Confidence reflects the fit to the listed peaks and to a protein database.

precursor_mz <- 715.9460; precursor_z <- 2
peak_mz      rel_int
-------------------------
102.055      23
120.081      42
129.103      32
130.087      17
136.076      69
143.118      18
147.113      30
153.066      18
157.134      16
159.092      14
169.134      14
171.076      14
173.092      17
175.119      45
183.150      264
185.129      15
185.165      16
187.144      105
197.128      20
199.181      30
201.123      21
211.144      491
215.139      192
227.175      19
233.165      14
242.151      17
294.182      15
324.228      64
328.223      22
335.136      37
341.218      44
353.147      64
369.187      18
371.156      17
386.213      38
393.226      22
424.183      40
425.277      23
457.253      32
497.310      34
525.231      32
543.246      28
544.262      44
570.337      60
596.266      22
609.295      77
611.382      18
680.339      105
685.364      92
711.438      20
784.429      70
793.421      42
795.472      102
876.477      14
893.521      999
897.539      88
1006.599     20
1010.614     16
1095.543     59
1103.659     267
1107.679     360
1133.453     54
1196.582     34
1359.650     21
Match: TLLPLPPVQLPSR, possible, 55%
Fragment assignments: 893.521 -> y8 | 1103.659 -> y10 | 215.139 -> b2 | 187.144 -> a2 | 324.228 -> internal LLP | 175.119 -> y1 | 341.218 -> internal VQL | 425.277 -> b4 | 328.223 -> b3 | 197.128 -> b2-H2O | 1006.599 -> y9 | 294.182 -> internal PPV

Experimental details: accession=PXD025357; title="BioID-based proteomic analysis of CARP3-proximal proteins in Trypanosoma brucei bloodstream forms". Source organism: Trypanosoma brucei. Sample conditions: material: cells; time: bloodstream form. Enzyme: trypsin. MS/MS acquired on Q Exactive. The software merged each recognised isotope cluster into one peak at charge 1.